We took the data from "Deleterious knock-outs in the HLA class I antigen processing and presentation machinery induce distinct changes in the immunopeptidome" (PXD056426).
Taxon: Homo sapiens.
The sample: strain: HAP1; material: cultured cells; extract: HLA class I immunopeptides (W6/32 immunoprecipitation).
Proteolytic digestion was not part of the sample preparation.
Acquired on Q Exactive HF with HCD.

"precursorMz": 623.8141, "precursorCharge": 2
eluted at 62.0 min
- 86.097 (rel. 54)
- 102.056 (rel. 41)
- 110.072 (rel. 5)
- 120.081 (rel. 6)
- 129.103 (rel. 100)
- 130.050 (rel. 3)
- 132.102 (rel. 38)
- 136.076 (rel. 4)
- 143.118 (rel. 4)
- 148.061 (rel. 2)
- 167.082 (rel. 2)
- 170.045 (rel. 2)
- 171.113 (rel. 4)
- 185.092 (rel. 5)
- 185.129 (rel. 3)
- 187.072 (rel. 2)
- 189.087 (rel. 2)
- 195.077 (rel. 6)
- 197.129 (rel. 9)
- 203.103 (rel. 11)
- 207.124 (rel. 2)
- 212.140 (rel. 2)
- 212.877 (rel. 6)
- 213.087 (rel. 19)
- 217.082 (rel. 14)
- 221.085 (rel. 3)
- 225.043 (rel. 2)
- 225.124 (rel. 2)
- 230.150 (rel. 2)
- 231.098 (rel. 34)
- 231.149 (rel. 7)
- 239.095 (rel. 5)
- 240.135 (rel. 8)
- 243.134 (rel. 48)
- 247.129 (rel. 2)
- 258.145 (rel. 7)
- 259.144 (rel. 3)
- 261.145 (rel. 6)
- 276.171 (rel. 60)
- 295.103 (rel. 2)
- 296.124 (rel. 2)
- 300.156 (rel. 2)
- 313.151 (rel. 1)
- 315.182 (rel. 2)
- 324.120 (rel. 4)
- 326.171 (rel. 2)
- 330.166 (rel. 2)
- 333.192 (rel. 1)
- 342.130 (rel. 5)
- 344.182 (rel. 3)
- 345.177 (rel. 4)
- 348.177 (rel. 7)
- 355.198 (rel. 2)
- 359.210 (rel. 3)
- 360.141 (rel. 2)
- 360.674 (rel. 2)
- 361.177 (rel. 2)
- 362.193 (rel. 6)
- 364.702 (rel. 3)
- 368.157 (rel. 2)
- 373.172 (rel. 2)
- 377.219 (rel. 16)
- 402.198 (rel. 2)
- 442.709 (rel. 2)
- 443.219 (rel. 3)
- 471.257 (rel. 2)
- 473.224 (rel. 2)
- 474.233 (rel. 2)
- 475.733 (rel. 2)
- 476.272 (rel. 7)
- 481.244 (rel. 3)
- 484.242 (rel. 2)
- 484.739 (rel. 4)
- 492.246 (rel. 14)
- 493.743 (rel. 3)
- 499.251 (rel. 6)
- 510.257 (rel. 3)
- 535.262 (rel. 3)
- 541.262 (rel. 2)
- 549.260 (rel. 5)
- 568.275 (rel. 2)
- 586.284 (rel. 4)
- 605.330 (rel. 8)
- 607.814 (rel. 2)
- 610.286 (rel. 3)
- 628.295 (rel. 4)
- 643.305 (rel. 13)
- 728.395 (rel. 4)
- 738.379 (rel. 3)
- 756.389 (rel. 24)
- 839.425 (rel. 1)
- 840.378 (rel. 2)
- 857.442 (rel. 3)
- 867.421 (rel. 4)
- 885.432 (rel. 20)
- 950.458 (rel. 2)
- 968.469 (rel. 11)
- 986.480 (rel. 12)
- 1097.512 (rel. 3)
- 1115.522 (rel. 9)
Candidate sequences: {"KESGPSGIETEL": "99%"}
Modifications: none; Chemical formula: C52H87N13O22; Monoisotopic mass: 1245.6089 Da; Precursor mass error: +3.8 ppm; Explained intensity: 46%; Taxon: Homo sapiens; Precursor neutral mass: 1245.614 Da; Residues the ladder does not order: K1-E2
Marked peaks: 132.102 (y1), 261.145 (y2), 362.193 (y3), 258.145 (b2), 345.177 (b3), 402.198 (b4), 499.251 (b5), 586.284 (b6), 643.305 (b7), 756.389 (b8), 885.432 (b9), 443.219 (b9++), 986.480 (b10), 493.743 (b10++), 1115.522 (b11), 243.134 (y2-H2O), 344.182 (y3-H2O), 473.224 (y4-H2O), 240.135 (b2-H2O), 481.244 (b5-H2O), 568.275 (b6-H2O), 313.151 (b7-H2O++), 738.379 (b8-H2O), 867.421 (b9-H2O), 968.469 (b10-H2O), 484.739 (b10-H2O++), 1097.512 (b11-H2O), 549.260 (b11-H2O++), 230.150 (a2), 471.257 (a5), 728.395 (a8), 857.442 (a9), 300.156 (int(GIE)), 342.130 (int(ETE-H2O)), 355.198 (int(PSGI)), 360.141 (int(ETE)), 484.242 (int(PSGIE)), 86.097 (imm L/I), 102.056 (imm E)